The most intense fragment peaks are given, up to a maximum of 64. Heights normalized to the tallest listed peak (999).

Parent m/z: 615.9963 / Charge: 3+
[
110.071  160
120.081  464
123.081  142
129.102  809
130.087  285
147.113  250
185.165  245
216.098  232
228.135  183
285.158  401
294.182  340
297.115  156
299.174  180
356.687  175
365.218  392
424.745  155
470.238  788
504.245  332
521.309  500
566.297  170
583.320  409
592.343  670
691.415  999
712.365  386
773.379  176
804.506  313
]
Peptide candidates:
1. [+57.0215]-VQGGALEDSQLVAGVAFK [70%]
Matched peaks: imm(F) at 120.081, a1 at 129.102, y1-NH3 at 130.087, y1 at 147.113, SQ internal at 216.098, VAG internal at 228.135, b2 at 285.158, y2 at 294.182, GGAL internal at 299.174, y3 at 365.218, b5 at 470.238, y5 at 521.309, b6-NH3 at 566.297, b6 at 583.320, y6 at 592.343, y7 at 691.415, b7 at 712.365, y8 at 804.506

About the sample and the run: Cleavage enzyme: trypsin. MS/MS fragmentation: HCD.